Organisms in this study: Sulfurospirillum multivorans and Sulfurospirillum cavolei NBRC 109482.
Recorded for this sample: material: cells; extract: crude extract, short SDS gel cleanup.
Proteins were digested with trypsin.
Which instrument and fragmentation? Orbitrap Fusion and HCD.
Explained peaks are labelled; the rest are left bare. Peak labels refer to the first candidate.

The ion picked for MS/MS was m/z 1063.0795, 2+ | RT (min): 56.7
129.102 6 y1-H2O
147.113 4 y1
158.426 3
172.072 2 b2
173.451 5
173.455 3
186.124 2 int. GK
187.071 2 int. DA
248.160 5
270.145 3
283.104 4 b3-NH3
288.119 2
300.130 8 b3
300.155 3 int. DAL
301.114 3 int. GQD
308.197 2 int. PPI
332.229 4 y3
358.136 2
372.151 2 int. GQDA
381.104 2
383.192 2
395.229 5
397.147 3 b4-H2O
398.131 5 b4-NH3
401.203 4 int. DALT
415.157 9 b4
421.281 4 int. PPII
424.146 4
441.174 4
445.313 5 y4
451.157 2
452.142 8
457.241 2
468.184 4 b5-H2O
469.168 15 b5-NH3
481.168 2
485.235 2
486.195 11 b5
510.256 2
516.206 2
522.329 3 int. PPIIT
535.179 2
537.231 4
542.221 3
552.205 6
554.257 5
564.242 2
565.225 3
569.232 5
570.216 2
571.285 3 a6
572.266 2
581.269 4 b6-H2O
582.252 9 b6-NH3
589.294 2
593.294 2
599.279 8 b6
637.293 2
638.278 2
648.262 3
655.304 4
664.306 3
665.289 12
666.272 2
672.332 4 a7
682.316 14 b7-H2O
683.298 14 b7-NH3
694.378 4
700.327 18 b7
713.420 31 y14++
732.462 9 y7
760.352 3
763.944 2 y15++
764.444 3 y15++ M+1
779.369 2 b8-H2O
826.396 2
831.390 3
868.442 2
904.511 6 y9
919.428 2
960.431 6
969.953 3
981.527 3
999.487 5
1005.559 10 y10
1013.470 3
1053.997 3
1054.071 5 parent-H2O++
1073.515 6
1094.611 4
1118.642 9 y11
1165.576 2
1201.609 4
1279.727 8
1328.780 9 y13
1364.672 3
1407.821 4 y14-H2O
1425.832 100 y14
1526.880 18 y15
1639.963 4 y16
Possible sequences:
  NGQDALTPPIITGDSSILGKK: 99%
PTMs: none; Formula: C92H157N25O32; Mass error: +0.8 ppm; Share of listed intensity explained: 67%; Bonds covered: 14 of 20; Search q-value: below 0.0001; Protein match: Extracellular solute-binding protein, family 1 (SMUL_2868, A0AA86ANI4); Protein positions: 296-316; Protein's organism: Sulfurospirillum multivorans; Order taken from the database: N1-G2, P9-I10, G13-D14, S15-I17, G19-K20
Likely interfering peptide: VSTADTDAYKIEASYDFTK, 2+, precursor 1063.00. Ions: y2 248.160, y3 395.229, y4 510.256, y6 760.352, y7 831.390, y8 960.431, y9 1073.515, b11 1165.576, y10 1201.609, y11 1364.672